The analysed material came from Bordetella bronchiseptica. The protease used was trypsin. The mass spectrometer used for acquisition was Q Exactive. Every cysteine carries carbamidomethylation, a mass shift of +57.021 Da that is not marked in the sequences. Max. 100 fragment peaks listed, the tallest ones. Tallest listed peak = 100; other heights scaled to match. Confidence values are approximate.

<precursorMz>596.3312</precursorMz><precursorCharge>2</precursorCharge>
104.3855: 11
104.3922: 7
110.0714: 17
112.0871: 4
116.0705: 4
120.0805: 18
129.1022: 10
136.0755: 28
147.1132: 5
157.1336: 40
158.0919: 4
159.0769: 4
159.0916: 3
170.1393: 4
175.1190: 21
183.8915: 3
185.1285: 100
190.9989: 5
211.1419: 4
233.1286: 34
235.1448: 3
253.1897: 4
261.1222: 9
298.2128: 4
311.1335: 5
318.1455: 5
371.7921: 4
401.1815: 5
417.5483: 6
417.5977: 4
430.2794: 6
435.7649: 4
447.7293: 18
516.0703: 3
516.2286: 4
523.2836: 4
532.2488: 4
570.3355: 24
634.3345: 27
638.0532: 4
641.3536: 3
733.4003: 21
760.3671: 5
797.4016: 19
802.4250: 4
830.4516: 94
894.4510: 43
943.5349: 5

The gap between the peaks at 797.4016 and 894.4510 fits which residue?
Observed difference: 97.0494. Matching residue: proline (P). Residue mass: 97.0528.

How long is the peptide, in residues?
The peptide is 11 residues long.

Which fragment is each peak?
175.1190 is y1, 430.2794 is y4, 634.3345 is y6, 797.4016 is y7, 894.4510 is y8, 447.7293 is y8^2+, 185.1285 is b2, 298.2128 is b3, 158.0919 is y1-NH3, 570.3355 is y6-CH4SO, 733.4003 is y7-CH4SO, 830.4516 is y8-CH4SO, 943.5349 is y9-CH4SO, 157.1336 is a2, 233.1286 is internal PY-CO, 261.1222 is internal PY, 318.1455 is internal PYG, 112.0871 is Imm-R-NH3, 136.0755 is Imm-Y

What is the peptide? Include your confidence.
IAIPYGM[Oxidation]LAAR
ID confidence: 99%

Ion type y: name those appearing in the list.
y1, y4, y6, y7 and y8.

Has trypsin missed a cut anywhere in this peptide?
No missed cleavages.

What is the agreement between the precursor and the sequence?
m/z calculated: 596.3314. Resulting error: -0.3 ppm.